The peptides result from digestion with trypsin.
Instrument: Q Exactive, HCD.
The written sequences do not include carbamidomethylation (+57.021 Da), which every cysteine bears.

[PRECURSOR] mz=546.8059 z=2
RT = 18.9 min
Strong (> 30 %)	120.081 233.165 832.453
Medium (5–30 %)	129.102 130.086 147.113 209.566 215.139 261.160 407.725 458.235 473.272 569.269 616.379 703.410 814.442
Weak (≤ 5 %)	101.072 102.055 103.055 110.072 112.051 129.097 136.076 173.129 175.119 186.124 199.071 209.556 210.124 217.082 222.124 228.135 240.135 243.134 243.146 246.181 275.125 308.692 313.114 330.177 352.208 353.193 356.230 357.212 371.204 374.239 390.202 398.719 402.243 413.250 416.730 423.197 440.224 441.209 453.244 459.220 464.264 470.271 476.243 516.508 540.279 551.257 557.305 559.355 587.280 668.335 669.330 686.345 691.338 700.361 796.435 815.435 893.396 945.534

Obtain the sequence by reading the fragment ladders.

The neutral mass is 1091.597 Da for the 2+ precursor at m/z 546.8059.

We read the y series from the C-terminus, starting from water plus a proton (19.018):
y1 147.113: +128.095 = K
y2 246.181: +99.068 = V
y3 374.239: +128.058 = Q
y5 559.355: +185.116 = maybe G + K; order not shown
y6 616.379: +57.024 = G
y7 703.410: +87.031 = S
y8 832.453: +129.043 = E
y9 945.534: +113.081 = L/I
Between the last y ion and the whole peptide (MH+): 147.07 = F

b ladder, read from the N-terminal end, beginning with a proton (1.007):
b2 261.160: +260.153 = maybe F + L/I; order not shown
b3 390.202: +129.042 = E

These singly charged ions give only part of the sequence: FLESG<185.116>QVK. Read L as L or I.

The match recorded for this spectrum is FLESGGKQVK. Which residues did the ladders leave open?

GK weighs 185.116, for the gap of 185.116.
The whole peptide comes to 1091.598 Da, against 1091.597 measured.

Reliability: confident, 99%
Interpreted peaks:
* 101.072 = Q immonium
* 102.055 = E immonium
* 120.081 = F immonium
* 129.102 = y1-H2O
* 130.086 = y1-NH3
* 147.113 = y1
* 186.124 = internal GK
* 199.071 = internal ES-H2O
* 215.139 = internal LE-CO
* 217.082 = internal ES
* 228.135 = internal QV
* 233.165 = a2
* 243.134 = internal LE
* 243.146 = b2-H2O
* 246.181 = y2
* 261.160 = b2
* 308.692 = y6++
* 330.177 = internal SGGK
* 352.208 = y7++
* 356.230 = y3-H2O
* 357.212 = y3-NH3
* 371.204 = internal GGKQ
* 374.239 = y3
* 390.202 = b3
* 407.725 = y8-H2O++
* 413.250 = internal GKQV
* 416.730 = y8++
* 459.220 = b4-H2O
* 464.264 = y9-H2O++
* 473.272 = y9++
* 559.355 = y5
* 616.379 = y6
* 703.410 = y7
* 814.442 = y8-H2O
* 832.453 = y8
* 945.534 = y9